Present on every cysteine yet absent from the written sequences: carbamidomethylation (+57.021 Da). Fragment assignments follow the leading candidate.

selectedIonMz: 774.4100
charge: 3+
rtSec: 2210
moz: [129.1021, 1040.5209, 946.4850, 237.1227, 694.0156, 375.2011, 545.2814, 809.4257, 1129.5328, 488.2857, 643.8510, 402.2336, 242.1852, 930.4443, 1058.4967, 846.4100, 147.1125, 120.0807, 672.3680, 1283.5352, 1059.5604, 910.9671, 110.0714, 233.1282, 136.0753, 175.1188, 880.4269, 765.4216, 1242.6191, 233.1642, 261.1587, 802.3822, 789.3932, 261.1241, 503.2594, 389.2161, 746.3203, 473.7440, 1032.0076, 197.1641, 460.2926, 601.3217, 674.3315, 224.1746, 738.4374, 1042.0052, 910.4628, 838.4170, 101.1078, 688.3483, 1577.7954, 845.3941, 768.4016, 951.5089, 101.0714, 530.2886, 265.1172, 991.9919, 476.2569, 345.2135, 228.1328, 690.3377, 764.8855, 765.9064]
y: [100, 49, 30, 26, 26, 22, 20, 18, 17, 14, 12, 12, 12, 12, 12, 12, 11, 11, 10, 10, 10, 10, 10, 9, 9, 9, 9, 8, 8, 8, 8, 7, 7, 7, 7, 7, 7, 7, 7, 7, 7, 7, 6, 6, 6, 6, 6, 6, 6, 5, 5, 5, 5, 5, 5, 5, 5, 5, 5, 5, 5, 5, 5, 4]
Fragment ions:
175.12 y1
545.28 y4
674.33 y5
802.38 y6
930.44 y7
1058.50 y8
1129.53 y9
1242.62 y10
690.34 y11++
1577.80 y13
789.39 y13++
846.41 y14++
910.46 y15++
991.99 y16++
1040.52 y17++
694.02 y17+++
242.19 b2
1032.01 y17-NH3++
224.17 b2-H2O
101.11 a1
768.40 prec-H2O+++
389.22 internal PYK
503.26 internal PYKN
101.07 immonium Q
110.07 immonium H
136.08 immonium Y
910.97 y15++ 13C
Sequence: KLPYKNPTHLAQQQEPWSR (0.99)
Monoisotopic mass: 2320.2076 Da
Explained intensity: 40%
Backbone bonds with an ion: 14 of 18
Protein match: Cilia- and flagella-associated protein 276 (CFAP276, Q5T5A4)
Residues: 28-46
Organism: Homo sapiens
Residues whose order the peaks leave open: K1-L2, P7-T8, P16-S18

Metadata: Sampled organism(s): Homo sapiens. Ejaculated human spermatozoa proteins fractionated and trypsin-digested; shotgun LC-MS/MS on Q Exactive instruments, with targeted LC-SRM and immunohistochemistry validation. The protease here was trypsin. MS2 fragmentation method: HCD.